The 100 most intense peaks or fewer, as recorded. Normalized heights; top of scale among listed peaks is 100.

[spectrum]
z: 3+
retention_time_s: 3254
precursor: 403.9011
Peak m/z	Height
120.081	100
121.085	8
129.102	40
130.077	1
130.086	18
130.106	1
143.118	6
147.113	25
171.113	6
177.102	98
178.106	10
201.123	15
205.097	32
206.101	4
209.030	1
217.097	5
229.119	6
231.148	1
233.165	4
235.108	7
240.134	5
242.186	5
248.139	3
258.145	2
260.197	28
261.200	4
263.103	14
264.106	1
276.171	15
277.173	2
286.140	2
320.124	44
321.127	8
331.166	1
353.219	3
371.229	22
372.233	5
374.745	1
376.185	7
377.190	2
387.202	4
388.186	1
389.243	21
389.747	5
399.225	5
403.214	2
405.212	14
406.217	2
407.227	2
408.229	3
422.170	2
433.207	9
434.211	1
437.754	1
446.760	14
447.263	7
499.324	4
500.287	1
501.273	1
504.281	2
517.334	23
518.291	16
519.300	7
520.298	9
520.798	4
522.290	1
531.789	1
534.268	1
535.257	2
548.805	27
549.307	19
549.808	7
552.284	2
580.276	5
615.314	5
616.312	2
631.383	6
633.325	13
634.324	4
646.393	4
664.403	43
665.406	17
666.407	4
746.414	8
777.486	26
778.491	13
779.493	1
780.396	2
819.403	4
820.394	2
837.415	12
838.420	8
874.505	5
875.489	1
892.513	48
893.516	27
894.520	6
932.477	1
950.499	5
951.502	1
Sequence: LGFDLFKELK - 0.99
Calculated monoisotopic mass: 1208.6805 Da; Precursor error: +0.8 ppm; Intensity explained: 85%; Source protein: Serpin B13 (SERPINB13, Q9UIV8); Position in protein: 11-20; Measured neutral mass: 1208.681 Da; Stretches of unproven order: none
Fragment ions: 147.113 y1; 260.197 y2; 389.243 y3; 517.334 y4; 664.403 y5; 777.486 y6; 892.513 y7; 446.760 y7++; 520.298 y8++; 548.805 y9++; 171.113 b2; 433.207 b4; 950.499 b8; 129.102 y1-H2O; 130.086 y1-NH3; 242.186 y2-H2O; 371.229 y3-H2O; 499.324 y4-H2O; 646.393 y5-H2O; 874.505 y7-H2O; 875.489 y7-NH3; 437.754 y7-H2O++; 143.118 a2; 405.212 a4; 177.102 internal GF-CO; 201.123 internal DL-CO; 205.097 internal GF; 229.119 internal DL; 235.108 internal FD-CO; 240.134 internal KE-H2O; 258.145 internal KE; 263.103 internal FD; 276.171 internal FK; 320.124 internal GFD; 376.185 internal FDL; 504.281 internal DLFK; 120.081 imm(F); 121.085 imm(F) isotope; 130.106 y1-H2O isotope; 178.106 internal GF-CO isotope; 206.101 internal GF isotope; 261.200 y2 isotope; 264.106 internal FD isotope; 277.173 internal FK isotope; 321.127 internal GFD isotope; 372.233 y3-H2O isotope; 377.190 internal FDL isotope; 406.217 a4 isotope; 434.211 b4 isotope; 447.263 y7++ isotope; 520.798 y8++ isotope; 549.307 y9++ isotope; 549.808 y9++ 2nd isotope; 665.406 y5 isotope; 666.407 y5 2nd isotope; 778.491 y6 isotope; 779.493 y6 2nd isotope; 893.516 y7 isotope; 894.520 y7 2nd isotope; 951.502 b8 isotope

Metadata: The sample was obtained from Homo sapiens. The digestion used trypsin. For these spectra the fragmentation method was HCD.